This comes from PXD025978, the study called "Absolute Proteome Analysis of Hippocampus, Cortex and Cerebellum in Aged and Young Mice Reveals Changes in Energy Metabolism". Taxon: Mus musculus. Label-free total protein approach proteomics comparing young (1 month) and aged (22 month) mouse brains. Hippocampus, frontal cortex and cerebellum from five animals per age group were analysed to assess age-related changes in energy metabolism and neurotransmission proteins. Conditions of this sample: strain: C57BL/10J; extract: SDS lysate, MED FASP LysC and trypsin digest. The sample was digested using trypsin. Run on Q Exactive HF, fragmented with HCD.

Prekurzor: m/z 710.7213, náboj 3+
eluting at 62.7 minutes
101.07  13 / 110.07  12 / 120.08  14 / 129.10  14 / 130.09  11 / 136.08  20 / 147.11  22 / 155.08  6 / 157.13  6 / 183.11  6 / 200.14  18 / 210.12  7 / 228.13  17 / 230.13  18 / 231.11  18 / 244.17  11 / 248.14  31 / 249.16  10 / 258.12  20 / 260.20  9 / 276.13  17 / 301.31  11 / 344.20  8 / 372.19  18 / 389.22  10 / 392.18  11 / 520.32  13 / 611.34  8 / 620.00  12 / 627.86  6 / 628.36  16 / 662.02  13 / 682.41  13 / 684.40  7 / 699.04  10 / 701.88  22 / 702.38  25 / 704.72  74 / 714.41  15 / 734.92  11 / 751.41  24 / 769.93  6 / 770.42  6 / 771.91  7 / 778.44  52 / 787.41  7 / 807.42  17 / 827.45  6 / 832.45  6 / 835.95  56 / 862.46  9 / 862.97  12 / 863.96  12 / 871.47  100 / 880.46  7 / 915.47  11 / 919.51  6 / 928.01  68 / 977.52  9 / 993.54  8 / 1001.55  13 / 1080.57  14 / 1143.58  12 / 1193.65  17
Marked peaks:
* 147.11 = y1
* 628.36 = y5
* 627.86 = y10(2+)
* 684.40 = y11(2+)
* 734.92 = y12(2+)
* 778.44 = y13(2+)
* 835.95 = y14(2+)
* 871.47 = y15(2+)
* 928.01 = y16(2+)
* 1001.55 = y17(2+)
* 276.13 = b2
* 389.22 = b3
* 129.10 = y1-H2O
* 130.09 = y1-NH3
* 611.34 = y5-NH3
* 769.93 = y13-NH3(2+)
* 827.45 = y14-NH3(2+)
* 862.46 = y15-H2O(2+)
* 862.97 = y15-NH3(2+)
* 919.51 = y16-NH3(2+)
* 258.12 = b2-H2O
* 372.19 = b3-NH3
* 1143.58 = b10-NH3
* 101.07 = a1
* 248.14 = a2
* 704.72 = prec-H2O(3+)
* 120.08 = imm(F)
Candidate: QFIADSTLRQQTLPRPMK (prob. 0.99)
Mods: none; Molecular formula: C93H156N28O27S; Calculated mass: 2129.1415 Da; Explained intensity: 58%; Backbone bonds with an ion: 10 of 17; From protein: Protein bassoon (Bsn, O88737); Observed mass: 2129.142 Da; Order not fixed by the main ion series: R9-L13, P14-M17